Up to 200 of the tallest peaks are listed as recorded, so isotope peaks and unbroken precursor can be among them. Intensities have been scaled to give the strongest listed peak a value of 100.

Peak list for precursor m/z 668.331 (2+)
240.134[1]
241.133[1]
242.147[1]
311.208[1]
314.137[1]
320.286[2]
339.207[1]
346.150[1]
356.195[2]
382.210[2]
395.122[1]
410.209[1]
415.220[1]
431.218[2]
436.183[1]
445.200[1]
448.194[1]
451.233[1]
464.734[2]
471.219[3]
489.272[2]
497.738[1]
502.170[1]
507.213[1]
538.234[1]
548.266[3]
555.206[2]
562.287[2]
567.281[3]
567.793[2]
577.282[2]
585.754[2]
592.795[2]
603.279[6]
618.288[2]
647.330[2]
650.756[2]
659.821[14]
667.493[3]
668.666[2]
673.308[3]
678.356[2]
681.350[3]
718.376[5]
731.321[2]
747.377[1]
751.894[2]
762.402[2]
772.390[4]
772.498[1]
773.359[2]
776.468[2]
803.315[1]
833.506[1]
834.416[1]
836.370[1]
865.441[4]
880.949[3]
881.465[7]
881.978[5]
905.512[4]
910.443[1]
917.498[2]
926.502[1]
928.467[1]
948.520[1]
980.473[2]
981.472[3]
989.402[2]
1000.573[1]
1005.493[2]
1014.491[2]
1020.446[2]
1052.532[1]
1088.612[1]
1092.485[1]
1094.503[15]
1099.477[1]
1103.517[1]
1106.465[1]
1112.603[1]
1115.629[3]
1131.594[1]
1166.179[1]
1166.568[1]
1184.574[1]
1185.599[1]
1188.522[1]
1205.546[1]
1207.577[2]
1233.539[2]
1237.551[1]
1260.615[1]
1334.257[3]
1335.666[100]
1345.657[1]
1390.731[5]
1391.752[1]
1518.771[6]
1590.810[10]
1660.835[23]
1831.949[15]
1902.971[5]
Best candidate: LQNDFAEK(hib)ER
Confidence: probable, 90%
Other candidates: none
Modifications: hydroxyisobutyrylation on K8 | Explained intensity: 17% | Backbone bonds with an ion: 5 of 9 | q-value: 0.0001 | Source protein: Homeobox protein cut-like 1 (Cux1, P53564) | Observed mass: 1334.647 Da | Residues whose order the peaks leave open: L1-Q2, E7-R10
Interpreted peaks:
242.147 → b2
356.195 → b3
471.219 → b4
603.279 → y9-NH3^2+
618.288 → b5
647.330 → y4
659.821 → prec-NH3^2+
718.376 → y5
865.441 → y6
980.473 → y7
981.472 → y7 13C
1014.491 → b8-H2O
1094.503 → y8
1205.546 → y9-NH3

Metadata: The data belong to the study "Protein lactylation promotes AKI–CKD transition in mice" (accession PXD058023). Sample species: Mus musculus. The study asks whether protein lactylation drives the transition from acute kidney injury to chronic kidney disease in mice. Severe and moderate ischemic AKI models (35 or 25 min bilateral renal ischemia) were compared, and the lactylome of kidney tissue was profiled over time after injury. The protein sample was treated with trypsin for digestion. Spectra were acquired on timsTOF Pro. Peaks come from MaxQuant's processed lists, in which most multiply charged fragments are given as 1+.